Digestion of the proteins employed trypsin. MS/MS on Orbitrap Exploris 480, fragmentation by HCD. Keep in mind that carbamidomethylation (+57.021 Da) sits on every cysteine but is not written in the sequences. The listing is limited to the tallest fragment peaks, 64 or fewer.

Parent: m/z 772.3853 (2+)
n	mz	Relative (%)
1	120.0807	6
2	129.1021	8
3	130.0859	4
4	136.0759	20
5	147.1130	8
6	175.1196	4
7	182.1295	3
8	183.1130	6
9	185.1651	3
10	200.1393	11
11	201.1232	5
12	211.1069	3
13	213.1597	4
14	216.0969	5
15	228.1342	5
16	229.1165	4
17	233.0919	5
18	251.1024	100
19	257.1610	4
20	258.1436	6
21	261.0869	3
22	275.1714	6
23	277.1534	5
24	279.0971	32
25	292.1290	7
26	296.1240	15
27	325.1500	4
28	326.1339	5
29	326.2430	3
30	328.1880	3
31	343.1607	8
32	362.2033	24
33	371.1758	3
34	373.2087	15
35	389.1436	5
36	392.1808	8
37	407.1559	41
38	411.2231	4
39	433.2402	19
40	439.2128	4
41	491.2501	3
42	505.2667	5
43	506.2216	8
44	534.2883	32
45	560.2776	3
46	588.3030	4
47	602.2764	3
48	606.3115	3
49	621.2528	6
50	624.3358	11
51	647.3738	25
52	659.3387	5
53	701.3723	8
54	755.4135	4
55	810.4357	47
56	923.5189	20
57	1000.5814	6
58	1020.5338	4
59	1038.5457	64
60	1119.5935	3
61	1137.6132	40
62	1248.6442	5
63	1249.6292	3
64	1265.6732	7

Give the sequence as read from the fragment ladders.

The uncharged mass of the precursor at m/z 772.3853 (2+) is 1542.756 Da.

y ladder (C-terminus first), start = water + proton (19.018):
y1 147.1130: +128.0952 = K
y2 275.1714: +128.0584 = Q
y3 362.2033: +87.0319 = S
y4 433.2402: +71.0369 = A
y5 534.2883: +101.0481 = T
y6 647.3738: +113.0855 = L/I
y7 810.4357: +163.0619 = Y
y8 923.5189: +113.0832 = L/I
y9 1038.5457: +115.0268 = D
y10 1137.6132: +99.0675 = V
y11 1265.6732: +128.0600 = Q
End of the y ladder to MH+: 278.09 = maybe D + Y, or F + M, or M + M(+15.99); order not shown

b ladder, starting at 1.007 for a proton, read from the N-terminus:
b2 279.0971: +278.0898 = maybe D + Y, or F + M, or M + M(+15.99); order not shown
b3 407.1559: +128.0588 = Q
b4 506.2216: +99.0657 = V
b5 621.2528: +115.0312 = D

Putting the steps together: {278.0898}QVDLYLTASQK. This is not a full sequence. Mass does not tell L from I, so L stands for either.

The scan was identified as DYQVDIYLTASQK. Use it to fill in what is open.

DY weighs 278.090, for the gap of 278.0898.
Peptide mass: 1542.757 Da (calculated).

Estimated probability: 99%
Interpreted peaks:
- a2, 251.1024
- y9, 1038.5457
- y7, 810.4357
- b3, 407.1559
- y10, 1137.6132
- b2, 279.0971
- y5, 534.2883
- y6, 647.3738
- y3, 362.2033
- Y immonium, 136.0759
- y8, 923.5189
- y4, 433.2402
- int LTAS, 373.2087
- y11-H2O^2, 624.3358
- int QV-CO, 200.1393
- y1-H2O, 129.1021
- y1, 147.1130
- int DIY, 392.1808
- int QVD, 343.1607
- b4, 506.2216
- y11, 1265.6732
- int YQ, 292.1290
- y2-NH3, 258.1436
- y2, 275.1714
- b5, 621.2528
- b3-H2O, 389.1436
- y11-NH3, 1248.6442
- int IY, 277.1534
- int DI-CO, 201.1232
- int QV, 228.1342
- int DIYL, 505.2667
- int SQ, 216.0969
- y9-H2O, 1020.5338
- y2-H2O, 257.1610
- y1-NH3, 130.0859
- int DI, 229.1165
- int VDIY, 491.2501
- b2-H2O, 261.0869
- int VDI, 328.1880